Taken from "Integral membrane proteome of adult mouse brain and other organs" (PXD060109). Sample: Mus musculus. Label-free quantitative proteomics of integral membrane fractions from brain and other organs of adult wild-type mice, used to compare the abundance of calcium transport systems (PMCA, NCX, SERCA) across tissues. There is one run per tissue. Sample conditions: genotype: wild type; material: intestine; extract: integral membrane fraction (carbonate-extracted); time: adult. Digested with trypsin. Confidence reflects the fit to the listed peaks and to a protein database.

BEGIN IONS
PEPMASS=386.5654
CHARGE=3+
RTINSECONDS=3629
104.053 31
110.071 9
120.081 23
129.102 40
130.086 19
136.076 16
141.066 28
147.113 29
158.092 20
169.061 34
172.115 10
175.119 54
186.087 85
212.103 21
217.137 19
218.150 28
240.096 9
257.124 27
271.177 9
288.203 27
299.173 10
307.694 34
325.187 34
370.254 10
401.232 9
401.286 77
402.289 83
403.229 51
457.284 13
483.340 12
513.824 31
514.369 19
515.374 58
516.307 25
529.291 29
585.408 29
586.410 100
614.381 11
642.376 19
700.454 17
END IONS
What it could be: {"MLRQILGQAK": 0.99}
Modifications: none; Calculated mass: 1156.6750 Da; Precursor error: -0.6 ppm; Bond coverage: 8 of 9; Taxon: Mus musculus; Stretches of unproven order: G7-Q8
Assignments: Imm-M (104.053); y1-H2O (129.102); y1-NH3 (130.086); y1 (147.113); a2 (217.137); y2 (218.150); GQA internal (257.124); LGQ internal (299.173); b3 (401.232); y4 (403.229); y8(2+) (457.284); y9(2+) (513.824); b4 (529.291); a5 (614.381); b5 (642.376)